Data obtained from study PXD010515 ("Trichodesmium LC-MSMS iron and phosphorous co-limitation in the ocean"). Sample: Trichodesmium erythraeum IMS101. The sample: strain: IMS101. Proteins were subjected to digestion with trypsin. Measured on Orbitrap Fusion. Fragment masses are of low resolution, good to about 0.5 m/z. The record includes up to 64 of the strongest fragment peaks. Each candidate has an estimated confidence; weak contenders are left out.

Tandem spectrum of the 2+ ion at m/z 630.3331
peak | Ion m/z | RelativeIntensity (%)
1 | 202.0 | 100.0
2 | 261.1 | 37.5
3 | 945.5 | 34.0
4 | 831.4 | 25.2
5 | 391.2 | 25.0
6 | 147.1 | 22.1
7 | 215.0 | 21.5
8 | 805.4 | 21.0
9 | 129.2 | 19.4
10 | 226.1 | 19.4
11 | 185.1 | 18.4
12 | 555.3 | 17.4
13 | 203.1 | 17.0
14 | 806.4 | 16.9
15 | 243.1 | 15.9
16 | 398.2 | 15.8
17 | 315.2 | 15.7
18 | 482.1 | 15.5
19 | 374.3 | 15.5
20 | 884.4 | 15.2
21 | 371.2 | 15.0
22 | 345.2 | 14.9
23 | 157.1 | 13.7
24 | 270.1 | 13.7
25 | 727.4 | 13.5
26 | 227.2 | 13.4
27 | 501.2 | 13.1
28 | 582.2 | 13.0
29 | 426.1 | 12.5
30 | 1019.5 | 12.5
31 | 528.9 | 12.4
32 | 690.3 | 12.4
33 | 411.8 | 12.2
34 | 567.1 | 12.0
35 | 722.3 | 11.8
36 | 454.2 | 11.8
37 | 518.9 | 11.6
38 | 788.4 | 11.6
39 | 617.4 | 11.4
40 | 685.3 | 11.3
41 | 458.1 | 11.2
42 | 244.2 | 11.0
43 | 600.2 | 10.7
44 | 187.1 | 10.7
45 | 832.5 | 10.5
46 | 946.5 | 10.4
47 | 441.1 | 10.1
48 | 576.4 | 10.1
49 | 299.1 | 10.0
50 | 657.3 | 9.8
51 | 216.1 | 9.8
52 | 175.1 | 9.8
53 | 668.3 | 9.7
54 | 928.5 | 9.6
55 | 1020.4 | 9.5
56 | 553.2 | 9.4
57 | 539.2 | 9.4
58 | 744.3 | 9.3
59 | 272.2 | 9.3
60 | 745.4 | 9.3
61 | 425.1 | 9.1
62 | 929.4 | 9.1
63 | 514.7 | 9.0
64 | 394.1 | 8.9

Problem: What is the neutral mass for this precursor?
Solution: 1258.652 Da, obtained as 2 × (m/z − 1.00728).

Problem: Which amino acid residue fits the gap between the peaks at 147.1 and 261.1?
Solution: The spacing of 114.0 matches asparagine (N), whose residue mass is 114.0.

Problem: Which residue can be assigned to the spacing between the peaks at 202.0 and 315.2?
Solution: The residue matching the gap of 113.2 is leucine or isoleucine (L/I), residue mass 113.1.

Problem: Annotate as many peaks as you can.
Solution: b2 202.0, y2 261.1, y8 945.5, y7 831.4, y1 147.1, b2-NH3 185.1, y2-H2O 243.1, b3 315.2, y3 374.3, y6-NH3 727.4, y7 isotope 832.5, y8 isotope 946.5, y8-NH3 928.5

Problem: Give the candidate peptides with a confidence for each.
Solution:
  SNINSQELLNK [very strong]

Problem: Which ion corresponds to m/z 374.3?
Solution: The ion at m/z 374.3 is y3, corresponding to the last 3 residues (LNK), charge 1+.

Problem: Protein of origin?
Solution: Twin-arginine translocation pathway signal (Tery_4464, Q10WC3), residues 159 to 169.

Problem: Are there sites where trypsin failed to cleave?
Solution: No, none.